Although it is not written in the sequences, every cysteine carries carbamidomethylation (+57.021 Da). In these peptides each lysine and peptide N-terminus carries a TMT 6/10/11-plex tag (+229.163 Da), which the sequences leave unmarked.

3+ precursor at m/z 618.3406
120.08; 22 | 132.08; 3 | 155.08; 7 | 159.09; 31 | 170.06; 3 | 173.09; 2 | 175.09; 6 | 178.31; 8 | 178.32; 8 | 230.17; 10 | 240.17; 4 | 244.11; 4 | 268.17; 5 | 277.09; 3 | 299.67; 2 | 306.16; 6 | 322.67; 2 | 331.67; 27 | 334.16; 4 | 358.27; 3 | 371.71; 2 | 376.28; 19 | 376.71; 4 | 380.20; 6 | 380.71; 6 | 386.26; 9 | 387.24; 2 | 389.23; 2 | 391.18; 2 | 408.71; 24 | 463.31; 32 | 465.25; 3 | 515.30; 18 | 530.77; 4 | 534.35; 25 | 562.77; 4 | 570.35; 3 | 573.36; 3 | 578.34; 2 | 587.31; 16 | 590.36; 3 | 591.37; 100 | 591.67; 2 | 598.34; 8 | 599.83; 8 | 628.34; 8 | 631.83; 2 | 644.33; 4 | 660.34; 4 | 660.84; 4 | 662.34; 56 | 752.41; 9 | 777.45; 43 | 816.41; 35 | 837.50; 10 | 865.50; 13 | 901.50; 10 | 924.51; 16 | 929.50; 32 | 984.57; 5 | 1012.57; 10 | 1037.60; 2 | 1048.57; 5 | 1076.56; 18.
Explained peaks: 376.28 = y1; 463.31 = y2; 534.35 = y3; 591.37 = y4; 777.45 = y5; 389.23 = y5^2+; 924.51 = y6; 1037.60 = y7; 386.26 = b2; 515.30 = b3; 662.34 = b4; 816.41 = b6; 929.50 = b7; 1076.56 = b8; 573.36 = y4-18; 380.71 = y5-17^2+; 598.34 = b4-64; 644.33 = b4-18; 752.41 = b6-64; 865.50 = b7-64; 1012.57 = b8-64; 358.27 = a2; 901.50 = a7; 1048.57 = a8; 155.08 = internal PG; 244.11 = internal WG; 268.17 = internal PGL; 277.09 = internal EM[Oxidation]; 306.16 = internal FW-28; 334.16 = internal FW; 391.18 = internal FWG; 120.08 = F immonium; 159.09 = W immonium; 230.17 = whole tag
Rank 1: GVEM[Oxidation]PGLFWGASK (prob. 0.99)
Modified residues: oxidation on M4; Chemical formula: C80[13C]8H135N17[15N]2O22S; Calculated monoisotopic mass: 1851.9959 Da; Mass error: +2.2 ppm; Explained intensity: 76%; Cleavages seen: 10 of 12; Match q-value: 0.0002; Observed mass: 1852.000 Da; Order not fixed by the main ion series: G1-V2, P5-G6

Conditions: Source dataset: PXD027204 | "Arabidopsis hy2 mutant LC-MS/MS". organism=Arabidopsis thaliana. Recorded for this sample: strain: Col-4; material: seedlings; genotype: wild type; medium: half-strength Murashige and Skoog, 1% sucrose, agar; fraction: 5. Proteolysis: trypsin. Instrument = Orbitrap Fusion Lumos; fragmentation = HCD.